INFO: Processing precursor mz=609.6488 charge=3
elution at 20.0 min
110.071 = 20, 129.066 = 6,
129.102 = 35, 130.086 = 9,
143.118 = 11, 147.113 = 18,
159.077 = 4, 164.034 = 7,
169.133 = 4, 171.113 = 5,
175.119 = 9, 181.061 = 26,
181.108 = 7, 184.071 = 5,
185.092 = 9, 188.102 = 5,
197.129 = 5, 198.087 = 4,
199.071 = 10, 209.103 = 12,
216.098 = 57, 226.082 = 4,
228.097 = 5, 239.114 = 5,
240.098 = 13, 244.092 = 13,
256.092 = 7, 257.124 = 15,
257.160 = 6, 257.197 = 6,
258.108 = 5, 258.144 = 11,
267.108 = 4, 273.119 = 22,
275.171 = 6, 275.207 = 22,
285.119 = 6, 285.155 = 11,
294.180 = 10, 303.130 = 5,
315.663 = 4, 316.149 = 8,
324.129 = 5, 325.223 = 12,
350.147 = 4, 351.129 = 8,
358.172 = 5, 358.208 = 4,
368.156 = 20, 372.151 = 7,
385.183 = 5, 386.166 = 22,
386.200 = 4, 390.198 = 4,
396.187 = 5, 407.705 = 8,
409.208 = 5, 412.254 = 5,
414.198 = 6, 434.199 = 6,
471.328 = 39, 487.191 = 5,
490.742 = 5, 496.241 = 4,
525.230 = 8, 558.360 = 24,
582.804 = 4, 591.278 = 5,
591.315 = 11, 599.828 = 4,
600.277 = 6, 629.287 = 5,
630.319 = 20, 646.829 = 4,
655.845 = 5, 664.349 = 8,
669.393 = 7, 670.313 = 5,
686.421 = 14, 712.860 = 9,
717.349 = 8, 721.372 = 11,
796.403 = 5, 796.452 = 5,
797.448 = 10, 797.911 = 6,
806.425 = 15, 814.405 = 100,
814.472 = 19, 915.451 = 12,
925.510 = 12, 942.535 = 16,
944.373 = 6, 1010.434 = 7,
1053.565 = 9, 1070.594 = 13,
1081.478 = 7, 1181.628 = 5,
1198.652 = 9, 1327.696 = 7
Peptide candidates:
- SQGLNEQQQQQSPVKK: confident
PTMs: none | Chemical formula: C75H127N25O28 | Calculated monoisotopic mass: 1825.9282 Da | Cleavages seen: 13 of 15 | Neutral mass: 1825.925 Da | Stretches of unproven order: S1-Q2, P13-V14
What each peak is: 129.102 -> y1-H2O; 130.086 -> y1-NH3; 147.113 -> y1; 188.102 -> a2; 198.087 -> b2-H2O; 199.071 -> b2-NH3; 216.098 -> b2; 256.092 -> b3-NH3; 257.197 -> y2-H2O; 273.119 -> b3; 275.207 -> y2; 285.155 -> internal GLN; 325.223 -> internal PVK; 358.208 -> a4; 368.156 -> internal EQQ-H2O; 372.151 -> internal NEQ; 385.183 -> internal QQQ; 386.166 -> internal EQQ; 386.200 -> b4; 412.254 -> internal SPVK; 414.198 -> internal GLNE; 471.328 -> y4; 558.360 -> y5; 591.315 -> y10-NH3^2+; 599.828 -> y10^2+; 629.287 -> b6; 664.349 -> y11^2+; 669.393 -> y6-NH3; 686.421 -> y6; 712.860 -> y12-NH3^2+; 721.372 -> y12^2+; 797.448 -> y7-NH3; 797.911 -> y14-NH3^2+; 806.425 -> y14^2+; 814.472 -> y7; 925.510 -> y8-NH3; 942.535 -> y8; 1053.565 -> y9-NH3; 1070.594 -> y9; 1181.628 -> y10-NH3; 1198.652 -> y10; 1327.696 -> y11

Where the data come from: The sample material stems from Homo sapiens. Experimental condition: clinical group: histologically normal; time: adult; material: testis; extract: basic reversed-phase peptide fractionation; method: basic reversed-phase fractionation, LTQ Orbitrap Elite; fraction: 13. Fragmentation was done with HCD.